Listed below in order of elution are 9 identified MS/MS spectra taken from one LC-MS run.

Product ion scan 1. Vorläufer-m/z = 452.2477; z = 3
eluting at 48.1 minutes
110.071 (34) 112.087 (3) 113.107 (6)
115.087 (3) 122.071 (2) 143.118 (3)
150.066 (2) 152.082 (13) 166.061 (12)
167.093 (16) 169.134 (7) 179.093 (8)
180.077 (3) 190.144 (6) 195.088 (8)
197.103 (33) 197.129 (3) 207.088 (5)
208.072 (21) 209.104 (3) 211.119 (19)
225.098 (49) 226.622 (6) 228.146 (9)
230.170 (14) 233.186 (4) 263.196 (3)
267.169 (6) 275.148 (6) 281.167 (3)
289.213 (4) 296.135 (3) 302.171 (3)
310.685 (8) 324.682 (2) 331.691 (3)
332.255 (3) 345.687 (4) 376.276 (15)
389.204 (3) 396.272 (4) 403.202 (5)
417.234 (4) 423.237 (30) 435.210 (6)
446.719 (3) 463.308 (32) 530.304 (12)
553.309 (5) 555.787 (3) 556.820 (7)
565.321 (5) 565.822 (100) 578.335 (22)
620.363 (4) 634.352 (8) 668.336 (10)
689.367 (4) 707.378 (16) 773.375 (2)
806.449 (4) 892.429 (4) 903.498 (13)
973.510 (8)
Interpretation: [TMT6plex]-M[Oxidation]SVEEASK[TMT6plex]
ID confidence: highly likely
Order taken from the database: M1-A6
Identified fragments:
463.308	y2
376.276	y1
230.170	tag ion
892.429	b6

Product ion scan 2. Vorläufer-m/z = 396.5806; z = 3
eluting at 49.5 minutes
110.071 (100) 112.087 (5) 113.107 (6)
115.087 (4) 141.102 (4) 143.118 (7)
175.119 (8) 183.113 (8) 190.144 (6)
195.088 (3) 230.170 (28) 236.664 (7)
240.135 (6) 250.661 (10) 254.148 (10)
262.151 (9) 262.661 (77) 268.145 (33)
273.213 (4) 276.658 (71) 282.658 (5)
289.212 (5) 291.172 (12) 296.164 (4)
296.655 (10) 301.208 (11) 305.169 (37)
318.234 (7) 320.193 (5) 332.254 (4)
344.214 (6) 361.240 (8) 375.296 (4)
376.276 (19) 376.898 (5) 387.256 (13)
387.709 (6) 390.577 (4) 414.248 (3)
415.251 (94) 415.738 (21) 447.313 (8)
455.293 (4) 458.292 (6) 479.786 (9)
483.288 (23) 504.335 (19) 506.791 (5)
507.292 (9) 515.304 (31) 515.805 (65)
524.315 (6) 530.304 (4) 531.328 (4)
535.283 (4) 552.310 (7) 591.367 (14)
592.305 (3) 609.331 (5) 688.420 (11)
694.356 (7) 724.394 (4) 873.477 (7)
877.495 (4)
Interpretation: [TMT6plex]-NRPSGAK[TMT6plex]
ID confidence: highly likely
Order taken from the database: none
Identified fragments:
230.170	tag ion
483.288	b2-NH3
376.276	y1
504.335	y3
591.367	y4
688.420	y5
250.661	b2++
447.313	y2
344.214	b1
112.087	Imm-R-NH3
724.394	b5-NH3
390.577	precursor-H2O+++
414.248	y6-NH3++

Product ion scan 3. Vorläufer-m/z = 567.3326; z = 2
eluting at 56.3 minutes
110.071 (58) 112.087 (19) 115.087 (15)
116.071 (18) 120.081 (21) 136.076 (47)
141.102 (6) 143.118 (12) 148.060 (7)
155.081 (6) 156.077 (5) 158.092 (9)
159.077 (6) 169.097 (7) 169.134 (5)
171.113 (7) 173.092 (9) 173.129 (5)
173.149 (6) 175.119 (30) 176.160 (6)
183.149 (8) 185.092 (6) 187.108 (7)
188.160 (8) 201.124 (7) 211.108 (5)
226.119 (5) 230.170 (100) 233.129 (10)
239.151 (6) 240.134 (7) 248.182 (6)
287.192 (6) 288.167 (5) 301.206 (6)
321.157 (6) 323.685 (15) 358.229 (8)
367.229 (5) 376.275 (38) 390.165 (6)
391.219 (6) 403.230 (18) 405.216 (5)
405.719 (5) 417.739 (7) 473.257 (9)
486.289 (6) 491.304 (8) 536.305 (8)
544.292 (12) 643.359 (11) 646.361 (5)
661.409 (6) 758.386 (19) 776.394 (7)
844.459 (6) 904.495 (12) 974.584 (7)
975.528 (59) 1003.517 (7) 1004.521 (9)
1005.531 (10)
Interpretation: [TMT6plex]-GGEAVDK[TMT6plex]
ID confidence: highly likely
Order taken from the database: G2-E3
Identified fragments:
230.170	tag ion
376.275	y1
758.386	b6
544.292	b4
643.359	b5
473.257	b3
491.304	y2
287.192	b1
661.409	y4

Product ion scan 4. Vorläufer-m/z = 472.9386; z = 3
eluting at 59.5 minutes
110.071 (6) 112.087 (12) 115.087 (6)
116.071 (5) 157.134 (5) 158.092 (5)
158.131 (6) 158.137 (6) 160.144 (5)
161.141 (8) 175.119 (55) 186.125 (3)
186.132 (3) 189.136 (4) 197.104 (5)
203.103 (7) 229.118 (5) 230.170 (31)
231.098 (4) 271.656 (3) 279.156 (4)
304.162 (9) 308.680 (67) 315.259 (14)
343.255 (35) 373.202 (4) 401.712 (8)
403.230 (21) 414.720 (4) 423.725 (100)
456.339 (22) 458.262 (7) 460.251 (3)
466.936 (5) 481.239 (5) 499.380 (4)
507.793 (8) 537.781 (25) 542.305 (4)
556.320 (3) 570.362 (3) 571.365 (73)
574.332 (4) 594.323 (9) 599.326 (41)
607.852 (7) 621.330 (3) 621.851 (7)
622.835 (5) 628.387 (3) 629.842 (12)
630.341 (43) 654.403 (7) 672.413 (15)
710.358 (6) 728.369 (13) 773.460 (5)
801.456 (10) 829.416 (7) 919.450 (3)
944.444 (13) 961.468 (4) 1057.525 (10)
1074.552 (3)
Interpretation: [TMT6plex]-IIDTEGRVER
ID confidence: almost certain
Order taken from the database: G6-R7
Identified fragments:
423.725	y7++
571.365	b3
308.680	y5++
175.119	y1
599.326	y5-NH3
343.255	b1
230.170	tag ion
537.781	y9++
456.339	b2
403.230	y3
672.413	b4
315.259	a1
728.369	y6-NH3
944.444	y8-NH3
112.087	Imm-R-NH3
1057.525	y9-NH3
801.456	b5
304.162	y2
507.793	b7++
654.403	b4-H2O
621.851	b9++
829.416	y7-NH3
203.103	internal TE-CO
481.239	y8++
773.460	a5
158.092	y1-NH3
466.936	precursor-H2O+++
229.118	internal ID
373.202	y6++
414.720	y7-H2O++
961.468	y8
542.305	y4-NH3
231.098	internal TE
1074.552	y9
271.656	y4-NH3++

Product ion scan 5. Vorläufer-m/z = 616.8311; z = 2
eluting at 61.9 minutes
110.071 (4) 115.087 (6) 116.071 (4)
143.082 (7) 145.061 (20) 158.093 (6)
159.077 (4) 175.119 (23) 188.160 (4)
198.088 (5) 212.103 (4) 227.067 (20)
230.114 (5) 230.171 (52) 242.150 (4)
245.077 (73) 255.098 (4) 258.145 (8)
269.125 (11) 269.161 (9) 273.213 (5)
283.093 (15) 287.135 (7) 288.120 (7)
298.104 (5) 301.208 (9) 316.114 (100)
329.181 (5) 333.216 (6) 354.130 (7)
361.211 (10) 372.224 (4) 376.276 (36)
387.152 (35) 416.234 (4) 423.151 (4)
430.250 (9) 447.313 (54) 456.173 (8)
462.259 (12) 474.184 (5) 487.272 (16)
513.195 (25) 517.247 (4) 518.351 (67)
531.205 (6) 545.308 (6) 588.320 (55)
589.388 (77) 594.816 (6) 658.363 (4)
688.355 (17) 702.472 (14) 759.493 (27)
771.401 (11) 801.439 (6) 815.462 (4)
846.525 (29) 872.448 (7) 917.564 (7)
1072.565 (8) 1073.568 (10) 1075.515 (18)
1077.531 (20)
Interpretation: [TMT6plex]-MTPELQER
ID confidence: highly likely
Order taken from the database: P3-E4, Q6-E7
Identified fragments:
230.171	tag ion
175.119	y1
688.355	b4
462.259	b2
771.401	y6
361.211	b1
287.135	y2-NH3
872.448	y7
545.308	y4
801.439	b5
333.216	a1
158.093	y1-NH3

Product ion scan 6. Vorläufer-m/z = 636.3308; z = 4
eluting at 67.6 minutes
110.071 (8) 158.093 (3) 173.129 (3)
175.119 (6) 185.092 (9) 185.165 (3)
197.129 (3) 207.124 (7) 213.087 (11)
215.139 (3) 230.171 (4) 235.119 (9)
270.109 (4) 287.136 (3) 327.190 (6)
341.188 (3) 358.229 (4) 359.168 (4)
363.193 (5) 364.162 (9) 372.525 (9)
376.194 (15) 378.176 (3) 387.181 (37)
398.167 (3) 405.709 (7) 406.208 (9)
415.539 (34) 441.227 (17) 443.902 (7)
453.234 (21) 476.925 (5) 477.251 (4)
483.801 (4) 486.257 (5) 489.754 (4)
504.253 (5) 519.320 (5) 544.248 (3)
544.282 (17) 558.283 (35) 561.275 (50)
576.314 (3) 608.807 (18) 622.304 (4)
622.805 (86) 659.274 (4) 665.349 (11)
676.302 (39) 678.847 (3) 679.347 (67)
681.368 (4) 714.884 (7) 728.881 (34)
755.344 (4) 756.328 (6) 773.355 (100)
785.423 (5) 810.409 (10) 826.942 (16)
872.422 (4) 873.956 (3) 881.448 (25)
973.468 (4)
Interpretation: [TMT6plex]-QWHEAPHELVLTVPDGQGGSR
ID confidence: almost certain
Order taken from the database: W2-H3, G18-S20
Identified fragments:
773.355	y8
622.805	b8++
679.347	b9++
561.275	y6
676.302	y7
387.181	y8++
558.283	b7++
728.881	b10++
415.539	b8+++
881.448	b5
453.234	b9+++
441.227	b5++
826.942	b12-H2O++
376.194	y4
213.087	internal PD
810.409	b4
185.092	internal PD-CO
235.119	internal PH
364.162	internal PHE
372.525	b7+++
110.071	Imm-H
207.124	internal PH-CO
405.709	b4++
756.328	y8-NH3
175.119	y1
785.423	b11++
486.257	b10+++
504.253	y5
358.229	b1
477.251	internal PHEL
270.109	internal PDG
489.754	b6++
755.344	y8-H2O
230.171	tag ion
681.368	b3
659.274	y7-NH3
973.468	y10
872.422	y9
359.168	y4-NH3
576.314	internal PHELV
398.167	internal PDGQ
544.248	y6-NH3
341.188	b3++
197.129	internal VP
378.176	y8-H2O++
158.093	y1-NH3
215.139	internal LT

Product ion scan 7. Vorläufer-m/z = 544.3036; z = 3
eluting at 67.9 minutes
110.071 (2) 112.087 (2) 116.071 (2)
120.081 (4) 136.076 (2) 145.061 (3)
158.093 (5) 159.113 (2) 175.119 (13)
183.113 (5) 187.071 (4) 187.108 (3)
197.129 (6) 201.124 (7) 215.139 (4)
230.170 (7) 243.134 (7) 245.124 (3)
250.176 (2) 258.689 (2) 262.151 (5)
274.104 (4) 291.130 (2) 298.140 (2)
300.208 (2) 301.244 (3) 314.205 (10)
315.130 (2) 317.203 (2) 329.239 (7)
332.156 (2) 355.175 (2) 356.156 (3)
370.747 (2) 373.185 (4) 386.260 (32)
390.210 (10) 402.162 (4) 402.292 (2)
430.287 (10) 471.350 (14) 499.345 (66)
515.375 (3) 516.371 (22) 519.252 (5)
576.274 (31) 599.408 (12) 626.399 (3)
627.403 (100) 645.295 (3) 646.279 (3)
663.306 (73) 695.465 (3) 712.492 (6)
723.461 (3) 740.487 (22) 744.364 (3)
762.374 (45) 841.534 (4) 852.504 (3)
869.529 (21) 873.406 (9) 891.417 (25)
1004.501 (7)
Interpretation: [TMT6plex]-VGLQIEVSGEQSR
ID confidence: almost certain
Order taken from the database: none
Identified fragments:
627.403	b4
663.306	y6
499.345	b3
762.374	y7
386.260	b2
576.274	y5
891.417	y8
740.487	b5
869.529	b6
471.350	a3
175.119	y1
599.408	a4
390.210	y3
873.406	y8-H2O
329.239	b1
1004.501	y9
243.134	internal IE
230.170	tag ion
712.492	a5
519.252	y4
158.093	y1-NH3
262.151	y2
373.185	y3-NH3
274.104	internal SGE
841.534	a6
402.162	internal SGEQ
215.139	internal IE-CO
187.071	internal GE
645.295	y6-H2O
301.244	a1
245.124	y2-NH3
852.504	b6-NH3
646.279	y6-NH3
723.461	b5-NH3
187.108	internal VS
744.364	y7-H2O
145.061	internal SG
112.087	Imm-R-NH3
159.113	internal VS-CO
315.130	internal GEQ
332.156	y6++

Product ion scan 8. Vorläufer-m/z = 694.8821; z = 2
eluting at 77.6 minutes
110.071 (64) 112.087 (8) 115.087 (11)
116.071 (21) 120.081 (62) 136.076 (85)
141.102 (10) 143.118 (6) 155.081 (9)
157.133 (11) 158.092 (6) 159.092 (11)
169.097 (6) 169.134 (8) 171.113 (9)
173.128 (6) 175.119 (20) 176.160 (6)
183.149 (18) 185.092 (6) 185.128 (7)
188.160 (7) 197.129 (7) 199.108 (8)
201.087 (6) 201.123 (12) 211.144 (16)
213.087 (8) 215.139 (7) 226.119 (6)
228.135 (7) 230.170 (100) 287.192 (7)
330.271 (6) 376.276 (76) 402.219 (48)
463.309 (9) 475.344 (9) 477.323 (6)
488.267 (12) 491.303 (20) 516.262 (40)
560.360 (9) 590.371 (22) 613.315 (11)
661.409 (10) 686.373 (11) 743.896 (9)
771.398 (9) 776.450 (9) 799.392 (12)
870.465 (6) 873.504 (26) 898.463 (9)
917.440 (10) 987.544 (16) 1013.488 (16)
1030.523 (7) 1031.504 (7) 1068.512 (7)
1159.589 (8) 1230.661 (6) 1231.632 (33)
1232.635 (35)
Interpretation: [TMT6plex]-GDNPWVDK[TMT6plex]
ID confidence: almost certain
Order taken from the database: none
Identified fragments:
230.170	tag ion
376.276	y1
402.219	b2
516.262	b3
873.504	y5
590.371	y3
491.303	y2
1013.488	b7
987.544	y6
488.267	a3
799.392	b5
686.373	precursor-NH3++
159.092	Imm-W
613.315	b4
771.398	a5
898.463	b6
776.450	y4
287.192	b1
870.465	a6

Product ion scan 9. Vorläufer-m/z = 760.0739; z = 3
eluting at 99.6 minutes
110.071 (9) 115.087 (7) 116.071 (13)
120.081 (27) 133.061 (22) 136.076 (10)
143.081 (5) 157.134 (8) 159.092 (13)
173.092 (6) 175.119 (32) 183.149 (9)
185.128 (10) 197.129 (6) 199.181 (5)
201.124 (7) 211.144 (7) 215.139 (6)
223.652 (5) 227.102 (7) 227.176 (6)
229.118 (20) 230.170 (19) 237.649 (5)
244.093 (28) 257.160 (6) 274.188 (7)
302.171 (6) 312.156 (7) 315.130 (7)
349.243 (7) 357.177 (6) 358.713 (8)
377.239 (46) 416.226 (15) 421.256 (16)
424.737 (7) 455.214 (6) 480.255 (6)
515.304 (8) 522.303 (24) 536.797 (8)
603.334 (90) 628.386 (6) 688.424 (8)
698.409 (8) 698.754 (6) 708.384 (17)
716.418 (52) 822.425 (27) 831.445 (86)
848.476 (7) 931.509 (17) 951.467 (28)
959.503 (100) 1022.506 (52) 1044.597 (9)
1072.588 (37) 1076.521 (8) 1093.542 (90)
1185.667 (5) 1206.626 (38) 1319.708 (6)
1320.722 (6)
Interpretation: [TMT6plex]-FPELDQLIAAENWTFVR
ID confidence: almost certain
Order taken from the database: P2-E3
Identified fragments:
959.503	b6
603.334	b3
1093.542	y9
831.445	b5
1022.506	y8
716.418	b4
377.239	b1
1206.626	y10
1072.588	b7
175.119	y1
244.093	internal DQ
951.467	y7
120.081	Imm-F
822.425	y6
522.303	y4
229.118	internal LD
230.170	tag ion
931.509	a6
708.384	y5
421.256	y3
159.092	Imm-W
185.128	internal IA
1044.597	a7
688.424	a4
1076.521	y9-NH3
157.134	internal IA-CO
698.409	b4-H2O
315.130	internal AEN
274.188	y2
201.124	internal LD-CO
349.243	a1
115.087	internal AA-CO
227.102	internal PE
257.160	y2-NH3
1320.722	y11 13C
455.214	internal PELD
1319.708	y11
227.176	internal LI
357.177	internal LDQ
1185.667	b8
199.181	internal LI-CO
143.081	internal AA

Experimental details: The biological material was derived from Synechococcus elongatus PCC 7942 = FACHB-805. enzyme=trypsin. The instrument was Orbitrap Fusion Lumos, and the fragmentation method was HCD.